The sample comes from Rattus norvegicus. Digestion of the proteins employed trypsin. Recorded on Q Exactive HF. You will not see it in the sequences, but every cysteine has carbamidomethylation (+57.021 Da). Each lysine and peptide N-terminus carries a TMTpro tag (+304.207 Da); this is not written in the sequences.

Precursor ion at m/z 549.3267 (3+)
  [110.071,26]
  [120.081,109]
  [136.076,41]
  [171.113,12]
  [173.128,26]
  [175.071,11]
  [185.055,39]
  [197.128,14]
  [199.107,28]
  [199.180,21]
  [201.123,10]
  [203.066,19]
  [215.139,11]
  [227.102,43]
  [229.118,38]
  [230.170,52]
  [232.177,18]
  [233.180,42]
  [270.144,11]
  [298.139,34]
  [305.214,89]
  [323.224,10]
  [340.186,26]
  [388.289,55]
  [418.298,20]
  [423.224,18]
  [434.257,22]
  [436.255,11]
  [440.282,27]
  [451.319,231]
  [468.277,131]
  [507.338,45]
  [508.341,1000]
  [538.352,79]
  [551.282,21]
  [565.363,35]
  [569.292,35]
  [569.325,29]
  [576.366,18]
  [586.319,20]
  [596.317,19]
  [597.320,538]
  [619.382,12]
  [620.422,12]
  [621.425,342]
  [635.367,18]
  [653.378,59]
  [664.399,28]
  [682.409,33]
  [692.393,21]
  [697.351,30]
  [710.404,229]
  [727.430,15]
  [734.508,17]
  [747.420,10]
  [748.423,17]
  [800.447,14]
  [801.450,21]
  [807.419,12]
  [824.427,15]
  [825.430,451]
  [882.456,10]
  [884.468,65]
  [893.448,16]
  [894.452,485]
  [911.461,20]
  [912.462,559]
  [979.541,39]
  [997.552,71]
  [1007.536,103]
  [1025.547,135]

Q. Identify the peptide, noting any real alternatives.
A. YEIDSLIGK
Chance of being right: 99%

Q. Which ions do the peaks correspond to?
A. 136.076 Y immonium; 171.113 int IG; 173.128 int SL-CO; 175.071 int DS-CO; 185.055 int DS-H2O; 201.123 int SL; 203.066 int DS; 229.118 int ID; 305.214 tag ion; 440.282 a1; 451.319 y1; 468.277 b1; 508.341 y2; 569.325 a2; 597.320 b2; 621.425 y3; 682.409 a3; 692.393 b3-H2O; 710.404 b3; 734.508 y4; 807.419 b4-H2O; 825.430 b4; 884.468 a5; 894.452 b5-H2O; 912.462 b5; 997.552 a6; 1007.536 b6-H2O; 1025.547 b6

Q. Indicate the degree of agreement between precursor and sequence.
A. Calculated m/z: 549.3267; error: -0.1 ppm.

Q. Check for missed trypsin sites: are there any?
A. No missed cleavages.

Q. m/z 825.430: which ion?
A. The peak at m/z 825.430 is assigned to b4, which represents the first 4 residues (YEID), charge 1+.